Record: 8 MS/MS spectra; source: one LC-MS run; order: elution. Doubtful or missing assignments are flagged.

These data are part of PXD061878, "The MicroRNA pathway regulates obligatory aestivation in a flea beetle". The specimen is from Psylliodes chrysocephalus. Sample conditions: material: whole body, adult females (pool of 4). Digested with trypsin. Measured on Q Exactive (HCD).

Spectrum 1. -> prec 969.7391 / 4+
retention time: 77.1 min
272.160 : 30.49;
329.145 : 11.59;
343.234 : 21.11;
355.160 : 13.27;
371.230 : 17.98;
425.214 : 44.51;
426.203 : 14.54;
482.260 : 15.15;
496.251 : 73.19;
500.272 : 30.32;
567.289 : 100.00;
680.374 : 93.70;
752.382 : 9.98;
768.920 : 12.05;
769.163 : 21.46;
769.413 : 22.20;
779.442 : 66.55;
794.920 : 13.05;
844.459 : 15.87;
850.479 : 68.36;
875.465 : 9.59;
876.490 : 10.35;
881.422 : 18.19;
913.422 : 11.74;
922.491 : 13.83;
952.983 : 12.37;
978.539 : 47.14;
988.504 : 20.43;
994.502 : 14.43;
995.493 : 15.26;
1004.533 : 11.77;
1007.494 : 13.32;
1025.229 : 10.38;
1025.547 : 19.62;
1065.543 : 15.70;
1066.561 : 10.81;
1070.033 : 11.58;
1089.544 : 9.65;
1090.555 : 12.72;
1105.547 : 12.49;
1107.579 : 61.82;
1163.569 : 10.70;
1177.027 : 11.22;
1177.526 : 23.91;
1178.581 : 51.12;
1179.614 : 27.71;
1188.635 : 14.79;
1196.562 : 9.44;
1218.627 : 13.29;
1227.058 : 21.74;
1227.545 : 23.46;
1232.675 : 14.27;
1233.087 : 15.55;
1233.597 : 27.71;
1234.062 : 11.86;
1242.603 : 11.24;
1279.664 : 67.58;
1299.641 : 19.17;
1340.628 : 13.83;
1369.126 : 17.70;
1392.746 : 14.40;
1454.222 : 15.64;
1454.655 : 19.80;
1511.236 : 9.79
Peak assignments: 425.214 y3 +YSR, 496.251 y4 +A, 567.289 y5 +A, 680.374 y6 +L, 779.442 y7 +V, 850.479 y8 +A, 978.539 y9 +Q, 1107.579 y10 +E, 1279.664 y12 +TA, 1392.746 y13 +L, 272.160 b3 +TLG, 371.230 b4 +V, 500.272 b5 +E, 794.920 b16^2, 844.459 b17^2 +V, 952.983 b19^2 +GC[Carbamidomethyl], 988.504 b20^2 +A, 1070.033 b21^2 +Y, 1105.547 b22^2 +A, 1090.555 y10-NH3, 482.260 b5-H2O, 1233.087 b25-H2O^2, 343.234 a4, 329.145 AEQ internal, 1233.597 b25-H2O^2 M+1
Top candidate: TLGVEPNVIVGHSVGEVGC[Carbamidomethyl]AYADGTLTAEQAVLAAYSR isolated at M+1
Reliability: 99%
Not ruled out: none in contention
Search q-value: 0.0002 | Source protein: Fatty acid synthase (PSYICH_LOCUS15116, A0A9P0DBQ1) | Protein positions: 583-620 | Measured neutral mass: 3874.927 Da (M+1 peak)

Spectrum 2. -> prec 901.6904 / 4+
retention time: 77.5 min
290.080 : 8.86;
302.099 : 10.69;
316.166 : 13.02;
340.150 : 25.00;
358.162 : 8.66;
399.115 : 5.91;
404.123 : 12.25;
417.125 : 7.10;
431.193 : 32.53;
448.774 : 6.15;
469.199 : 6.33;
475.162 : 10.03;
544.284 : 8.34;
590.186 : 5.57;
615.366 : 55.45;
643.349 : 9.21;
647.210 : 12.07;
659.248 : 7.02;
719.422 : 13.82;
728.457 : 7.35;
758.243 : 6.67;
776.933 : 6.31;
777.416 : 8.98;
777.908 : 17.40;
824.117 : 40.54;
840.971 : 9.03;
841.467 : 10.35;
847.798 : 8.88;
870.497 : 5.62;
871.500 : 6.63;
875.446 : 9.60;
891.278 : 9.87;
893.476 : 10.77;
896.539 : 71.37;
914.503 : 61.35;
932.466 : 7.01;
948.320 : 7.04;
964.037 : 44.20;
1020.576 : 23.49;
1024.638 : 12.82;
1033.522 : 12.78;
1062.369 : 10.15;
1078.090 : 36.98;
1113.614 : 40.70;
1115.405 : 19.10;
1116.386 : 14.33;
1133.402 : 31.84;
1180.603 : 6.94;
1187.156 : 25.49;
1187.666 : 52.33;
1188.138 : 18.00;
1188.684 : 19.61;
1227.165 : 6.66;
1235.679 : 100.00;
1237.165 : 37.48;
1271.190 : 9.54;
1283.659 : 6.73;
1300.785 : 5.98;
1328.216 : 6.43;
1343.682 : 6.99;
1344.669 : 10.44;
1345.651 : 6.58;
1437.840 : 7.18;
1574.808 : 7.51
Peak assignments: 615.366 y5, 728.457 y6 +I, 896.539 y8 +PA, 448.774 y8^2, 1024.638 y9 +K, 1300.785 y11 +IY, 1437.840 y12 +H, 719.422 y12^2, 776.933 y13^2 +D, 840.971 y14^2 +Q, 914.503 y15^2 +F, 964.037 y16^2 +V, 1020.576 y17^2 +L, 1078.090 y18^2 +D, 1113.614 y19^2 +A, 1187.156 y20^2 +F, 1235.679 y21^2 +P, 824.117 y21^3, 1271.190 y22^2 +A, 847.798 y22^3, 1328.216 y23^2 +N, 358.162 b3 +ELD, 659.248 b6 +EGD, 948.320 b8 +C[Carbamidomethyl]E, 1062.369 b9 +N, 1133.402 b10 +A, 1227.165 y21-NH3^2, 340.150 b3-H2O, 469.199 b4-H2O, 1115.405 b10-H2O, 1116.386 b10-NH3, 290.080 C[Carbamidomethyl]E internal, 302.099 DEG internal, 316.166 APF internal, 404.123 C[Carbamidomethyl]EN internal, 417.125 DEGD internal, 431.193 PFAD internal, 475.162 C[Carbamidomethyl]ENA internal, 643.349 PFADLV internal, 841.467 y14^2 M+1, 1187.666 y20^2 M+1
Top candidate: ELDEGDC[Carbamidomethyl]ENAPFADLVFQDHIYKPAIPLMVR isolated at M+1
Reliability: 99%
Not ruled out: none in contention
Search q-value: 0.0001 | Source protein: Uncharacterized protein (PSYICH_LOCUS9320, A0A9P0CUV9) | Protein positions: 42-72 | Measured neutral mass: 3602.732 Da (M+1 peak)

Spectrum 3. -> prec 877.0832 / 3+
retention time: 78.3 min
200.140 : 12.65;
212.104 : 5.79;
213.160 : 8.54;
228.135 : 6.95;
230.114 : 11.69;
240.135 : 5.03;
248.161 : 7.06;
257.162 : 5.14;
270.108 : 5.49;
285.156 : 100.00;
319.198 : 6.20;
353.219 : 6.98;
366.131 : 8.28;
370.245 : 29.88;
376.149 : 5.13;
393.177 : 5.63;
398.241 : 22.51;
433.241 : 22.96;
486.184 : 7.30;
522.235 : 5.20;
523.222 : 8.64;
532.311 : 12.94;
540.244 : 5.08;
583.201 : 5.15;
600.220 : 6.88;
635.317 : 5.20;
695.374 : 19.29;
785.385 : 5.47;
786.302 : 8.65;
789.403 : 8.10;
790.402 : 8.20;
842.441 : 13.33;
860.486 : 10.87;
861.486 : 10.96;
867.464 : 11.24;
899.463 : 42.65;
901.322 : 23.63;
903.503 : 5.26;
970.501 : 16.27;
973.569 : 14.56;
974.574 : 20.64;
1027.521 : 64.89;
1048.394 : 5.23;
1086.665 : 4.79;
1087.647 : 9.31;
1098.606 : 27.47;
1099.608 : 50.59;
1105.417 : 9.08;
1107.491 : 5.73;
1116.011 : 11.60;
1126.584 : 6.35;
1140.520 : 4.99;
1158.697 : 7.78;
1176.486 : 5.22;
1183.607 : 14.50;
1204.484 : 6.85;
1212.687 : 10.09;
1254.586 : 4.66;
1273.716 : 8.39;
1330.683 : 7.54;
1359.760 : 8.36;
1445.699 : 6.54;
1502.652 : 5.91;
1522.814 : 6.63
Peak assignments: 248.161 y2 +TK, 319.198 y3 +A, 433.241 y4 +N, 532.311 y5 +V, 695.374 y6 +Y, 842.441 y7 +F, 899.463 y8 +G, 970.501 y9 +A, 1027.521 y10 +G, 1126.584 y11 +V, 1183.607 y12 +G, 1330.683 y13 +F, 1445.699 y14 +D, 1116.011 y21^2, 285.156 b3 +GLN, 398.241 b4 +I, 1502.652 b14, 1107.491 y21-NH3^2, 257.162 a3, 370.245 a4, 200.140 LN-CO internal, 228.135 LN internal, 270.108 PGD internal, 486.184 PGDSE internal
Top candidate: GLNIPGDSENWDFGVGAGFYVNATK isolated at M+1
Reliability: 98%
Not ruled out: none in contention
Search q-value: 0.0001 | Source protein: S-formylglutathione hydrolase (PSYICH_LOCUS8679, A0A9P0D085) | Protein positions: 88-112 | Measured neutral mass: 2628.228 Da (M+1 peak)

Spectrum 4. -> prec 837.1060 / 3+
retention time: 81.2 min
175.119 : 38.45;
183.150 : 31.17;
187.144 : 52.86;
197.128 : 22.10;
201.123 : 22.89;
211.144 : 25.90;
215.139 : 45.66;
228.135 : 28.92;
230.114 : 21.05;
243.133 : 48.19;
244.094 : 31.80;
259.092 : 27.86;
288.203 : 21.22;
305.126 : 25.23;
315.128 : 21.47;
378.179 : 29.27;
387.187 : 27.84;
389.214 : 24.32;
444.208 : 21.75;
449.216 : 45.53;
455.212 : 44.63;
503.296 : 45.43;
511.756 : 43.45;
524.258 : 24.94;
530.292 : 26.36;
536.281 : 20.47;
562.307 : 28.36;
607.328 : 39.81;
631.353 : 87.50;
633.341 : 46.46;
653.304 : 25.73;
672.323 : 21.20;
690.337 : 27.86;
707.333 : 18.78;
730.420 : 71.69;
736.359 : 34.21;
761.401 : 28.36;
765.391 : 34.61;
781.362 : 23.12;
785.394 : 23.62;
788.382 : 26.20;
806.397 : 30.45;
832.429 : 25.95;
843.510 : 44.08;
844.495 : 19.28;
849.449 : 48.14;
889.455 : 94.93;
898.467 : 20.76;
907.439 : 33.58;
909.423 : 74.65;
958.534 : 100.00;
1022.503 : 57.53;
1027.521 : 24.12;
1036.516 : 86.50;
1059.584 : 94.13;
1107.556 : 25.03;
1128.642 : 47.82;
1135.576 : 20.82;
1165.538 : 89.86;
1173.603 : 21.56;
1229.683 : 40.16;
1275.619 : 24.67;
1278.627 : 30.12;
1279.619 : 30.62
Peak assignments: 175.119 y1 +R, 288.203 y2 +I, 503.296 y4 +SQ, 631.353 y5 +Q, 730.420 y6 +V, 843.510 y7 +L, 958.534 y8 +D, 1128.642 y10 +GI, 1229.683 y11 +T, 243.133 b2 +LQ[Deamidated], 215.139 a2, 387.187 TGID internal
Top candidate: LQ[Deamidated]VEHTVTEEITGIDLVQSQIR
Reliability: 90%
Not ruled out: none in contention
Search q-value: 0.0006 | Source protein: Pyruvate carboxylase (PSYICH_LOCUS11609, A0A9P0CYZ9) | Protein positions: 323-344 | Measured neutral mass: 2508.296 Da

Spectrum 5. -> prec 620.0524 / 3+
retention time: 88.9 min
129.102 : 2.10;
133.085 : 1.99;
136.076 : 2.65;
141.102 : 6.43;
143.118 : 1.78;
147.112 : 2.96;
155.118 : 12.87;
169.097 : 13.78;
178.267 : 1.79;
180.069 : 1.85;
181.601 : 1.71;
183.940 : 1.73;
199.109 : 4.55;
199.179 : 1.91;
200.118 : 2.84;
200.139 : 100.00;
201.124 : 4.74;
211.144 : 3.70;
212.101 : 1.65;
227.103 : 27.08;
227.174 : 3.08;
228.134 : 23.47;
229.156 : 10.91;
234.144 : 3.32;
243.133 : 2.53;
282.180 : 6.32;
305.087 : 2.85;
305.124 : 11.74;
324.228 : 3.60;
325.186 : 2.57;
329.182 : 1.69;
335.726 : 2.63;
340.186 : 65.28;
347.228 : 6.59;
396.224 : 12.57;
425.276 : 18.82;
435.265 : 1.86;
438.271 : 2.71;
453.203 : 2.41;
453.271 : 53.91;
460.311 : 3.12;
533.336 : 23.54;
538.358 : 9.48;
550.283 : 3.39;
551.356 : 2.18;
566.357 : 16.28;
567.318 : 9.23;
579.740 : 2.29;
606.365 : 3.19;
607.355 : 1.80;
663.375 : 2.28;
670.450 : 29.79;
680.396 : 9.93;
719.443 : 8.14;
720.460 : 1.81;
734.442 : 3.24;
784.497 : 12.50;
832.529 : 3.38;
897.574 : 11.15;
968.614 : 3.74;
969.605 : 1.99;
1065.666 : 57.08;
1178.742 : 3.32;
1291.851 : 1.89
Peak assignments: 147.112 y1 +K, 234.144 y2 +S, 347.228 y3 +L, 460.311 y4 +I, 670.450 y6 +PL, 335.726 y6^2, 784.497 y7 +N, 897.574 y8 +L, 968.614 y9 +A, 1065.666 y10 +P, 533.336 y10^2, 1178.742 y11 +I, 228.134 b2 +[Carbamidomethyl]-GI, 325.186 b3 +P, 567.318 b5 +EL, 680.396 b6 +L, 129.102 y1-H2O, 200.139 a2, 141.102 PA-CO internal, 169.097 PA internal, 199.109 PE-CO internal, 199.179 LL-CO internal, 201.124 LS internal, 211.144 IP internal, 212.101 NP internal, 227.103 PE internal, 227.174 LL internal, 243.133 EL internal, 282.180 IPA internal, 324.228 LIP internal, 340.186 IPE internal, 396.224 PALN internal, 438.271 LNPL internal, 453.271 IPEL internal, 566.357 PELLI internal
Top candidate: [Carbamidomethyl]-GIPELLIPALNPLILSK
Reliability: 70%
Not ruled out: none in contention
Measured neutral mass: 1857.135 Da

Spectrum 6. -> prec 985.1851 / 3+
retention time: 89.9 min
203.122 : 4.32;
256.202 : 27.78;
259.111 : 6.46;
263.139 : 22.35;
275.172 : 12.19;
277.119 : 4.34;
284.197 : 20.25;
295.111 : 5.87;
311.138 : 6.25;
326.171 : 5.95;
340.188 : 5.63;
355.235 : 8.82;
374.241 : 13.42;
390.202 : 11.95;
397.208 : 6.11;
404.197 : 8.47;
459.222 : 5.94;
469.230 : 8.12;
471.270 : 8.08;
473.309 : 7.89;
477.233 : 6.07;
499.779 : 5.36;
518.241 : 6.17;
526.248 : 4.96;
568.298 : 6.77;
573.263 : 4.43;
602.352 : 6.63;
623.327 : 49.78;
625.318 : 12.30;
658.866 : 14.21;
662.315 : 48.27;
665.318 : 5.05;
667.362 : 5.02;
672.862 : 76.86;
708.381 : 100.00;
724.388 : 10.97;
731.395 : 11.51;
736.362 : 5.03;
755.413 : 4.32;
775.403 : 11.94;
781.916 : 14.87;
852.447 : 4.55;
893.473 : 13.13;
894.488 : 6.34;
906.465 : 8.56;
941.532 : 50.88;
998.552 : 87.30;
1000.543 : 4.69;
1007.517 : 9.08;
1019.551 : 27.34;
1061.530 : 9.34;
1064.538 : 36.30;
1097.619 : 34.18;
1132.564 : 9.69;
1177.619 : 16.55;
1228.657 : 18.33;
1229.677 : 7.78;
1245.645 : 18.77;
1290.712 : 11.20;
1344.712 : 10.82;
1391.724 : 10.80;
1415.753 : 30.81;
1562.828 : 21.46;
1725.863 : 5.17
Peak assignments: 275.172 y2 +QK, 374.241 y3 +V, 473.309 y4 +V, 602.352 y5 +E, 731.395 y6 +E, 941.532 y8 +PI, 471.270 y8^2, 998.552 y9 +G, 499.779 y9^2, 1097.619 y10 +V, 1228.657 y11 +M, 1391.724 y12 +Y, 284.197 b2 +[Carbamidomethyl]-IL, 355.235 b3 +A, 906.465 b8, 1019.551 b9 +L, 1245.645 b11 +PE, 623.327 b11^2, 1344.712 b12 +V, 672.862 b12^2, 1415.753 b13 +A, 708.381 b13^2, 1562.828 b14 +F, 781.916 b14^2, 256.202 a2, 295.111 YM internal, 311.138 FY internal, 326.171 PEV internal, 340.188 LPE internal, 397.208 PEVA internal, 469.230 PIEE internal, 568.298 PIEEV internal, 667.362 PIEEVV internal
Top candidate: [Carbamidomethyl]-ILAGELDHLPEVAFYMVGPIEEVVQK
Reliability: 55%
Not ruled out: none in contention
Measured neutral mass: 2952.533 Da

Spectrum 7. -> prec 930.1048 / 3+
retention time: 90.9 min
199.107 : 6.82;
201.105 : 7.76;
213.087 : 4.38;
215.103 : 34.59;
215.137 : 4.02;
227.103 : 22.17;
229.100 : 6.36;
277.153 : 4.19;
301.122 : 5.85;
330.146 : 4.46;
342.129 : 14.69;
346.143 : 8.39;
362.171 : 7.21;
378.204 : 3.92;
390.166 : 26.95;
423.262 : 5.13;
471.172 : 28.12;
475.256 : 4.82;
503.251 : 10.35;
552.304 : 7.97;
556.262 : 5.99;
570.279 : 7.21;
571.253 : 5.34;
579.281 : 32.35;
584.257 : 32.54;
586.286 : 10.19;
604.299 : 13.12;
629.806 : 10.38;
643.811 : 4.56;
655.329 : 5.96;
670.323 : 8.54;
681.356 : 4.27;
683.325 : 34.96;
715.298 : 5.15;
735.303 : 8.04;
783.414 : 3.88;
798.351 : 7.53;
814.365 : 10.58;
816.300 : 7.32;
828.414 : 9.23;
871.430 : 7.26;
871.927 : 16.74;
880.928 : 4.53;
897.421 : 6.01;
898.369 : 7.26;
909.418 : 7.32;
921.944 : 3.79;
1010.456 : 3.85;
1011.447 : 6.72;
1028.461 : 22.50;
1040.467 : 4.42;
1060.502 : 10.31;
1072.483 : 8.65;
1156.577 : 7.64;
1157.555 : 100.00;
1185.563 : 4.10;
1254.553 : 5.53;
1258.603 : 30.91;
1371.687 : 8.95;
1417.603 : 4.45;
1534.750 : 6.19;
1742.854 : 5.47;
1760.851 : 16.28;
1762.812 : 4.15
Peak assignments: 423.262 y3 +YLK, 552.304 y4 +E, 828.414 y6 +FQ[Deamidated], 1060.502 y8 +MT, 1157.555 y9 +P, 579.281 y9^2, 1258.603 y10 +T, 629.806 y10^2, 1371.687 y11 +L, 1534.750 y12 +Y, 1760.851 y14 +PE, 880.928 y14^2, 215.103 b2 +DV, 346.143 b3 +M, 1028.461 b9, 1254.553 b11 +PE, 570.279 y9-H2O^2, 871.927 y14-H2O^2, 921.944 y15-NH3^2, 1010.456 b9-H2O, 199.107 TP internal, 201.105 MP-CO internal, 213.087 PD internal, 215.137 LT internal, 227.103 PE internal, 229.100 MP internal, 277.153 YL internal, 330.146 TPM internal, 342.129 PDE internal, 378.204 YLT internal, 390.166 PEY internal, 471.172 PDEE internal, 475.256 YLTP internal, 503.251 PEYL internal, 584.257 PDEEI internal, 604.299 PEYLT internal, 683.325 PDEEIV internal, 735.303 PMTFQ[Deamidated]E internal
Top candidate: DVMPDEEIVPEYLTPMTFQ[Deamidated]EYLK
Reliability: 99%
Not ruled out: none in contention
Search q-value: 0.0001 | Source protein: Uncharacterized protein (PSYICH_LOCUS1754, A0A9P0CJC7) | Protein positions: 200-222 | Measured neutral mass: 2787.293 Da

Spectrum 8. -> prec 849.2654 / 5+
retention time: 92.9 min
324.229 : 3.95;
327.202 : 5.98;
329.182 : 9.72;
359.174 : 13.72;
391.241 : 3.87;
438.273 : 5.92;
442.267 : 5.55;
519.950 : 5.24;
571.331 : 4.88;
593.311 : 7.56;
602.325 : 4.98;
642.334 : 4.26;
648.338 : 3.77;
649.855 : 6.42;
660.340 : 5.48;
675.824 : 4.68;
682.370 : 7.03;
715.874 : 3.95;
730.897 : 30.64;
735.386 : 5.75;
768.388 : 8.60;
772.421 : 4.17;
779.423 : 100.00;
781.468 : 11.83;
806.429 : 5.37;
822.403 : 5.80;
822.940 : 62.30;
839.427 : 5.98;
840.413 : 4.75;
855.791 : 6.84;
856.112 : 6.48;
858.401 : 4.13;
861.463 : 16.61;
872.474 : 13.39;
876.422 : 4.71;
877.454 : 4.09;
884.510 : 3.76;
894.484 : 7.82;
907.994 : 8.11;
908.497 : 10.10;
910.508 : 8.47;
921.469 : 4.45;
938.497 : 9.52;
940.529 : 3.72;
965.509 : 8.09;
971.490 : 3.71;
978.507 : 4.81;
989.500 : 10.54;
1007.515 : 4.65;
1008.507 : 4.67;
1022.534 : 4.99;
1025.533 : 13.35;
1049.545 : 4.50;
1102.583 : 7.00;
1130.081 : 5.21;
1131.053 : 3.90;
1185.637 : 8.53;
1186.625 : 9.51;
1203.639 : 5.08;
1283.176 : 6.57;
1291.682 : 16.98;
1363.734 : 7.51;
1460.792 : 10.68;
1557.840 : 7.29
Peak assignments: 571.331 y6, 781.468 y8 +PI, 391.241 y8^2, 910.508 y9 +E, 1025.533 y10 +D, 1363.734 y13 +PQI, 682.370 y13^2, 1460.792 y14 +P, 730.897 y14^2, 1557.840 y15 +P, 779.423 y15^2, 519.950 y15^3, 822.940 y16^2 +S, 872.474 y17^2 +V, 907.994 y18^2 +A, 965.509 y19^2 +D, 1022.534 y20^2 +N, 1130.081 y22^2 +NT, 1186.625 y23^2 +I, 359.174 b3 +NLM, 660.340 b6 +STL, 876.422 b8 +SE, 989.500 b9 +L, 1102.583 b10 +I, 1203.639 b11 +T, 1008.507 y10-NH3, 642.334 b6-H2O, 858.401 b8-H2O, 971.490 b9-H2O, 327.202 NIV internal, 329.182 TLN internal, 442.267 ITLN internal, 648.338 PPPQID internal, 908.497 y18^2 M+1
Top candidate: NLMSTLSELITLNIVP[Oxidation]IINTNDAVSPPPQIDEPIGGRPGK isolated at M+2
Reliability: 90%
Not ruled out: none in contention
Source protein: Uncharacterized protein (PSYICH_LOCUS665, A0A9P0CKB1) | Protein positions: 194-233 | Measured neutral mass: 4241.291 Da (M+2 peak)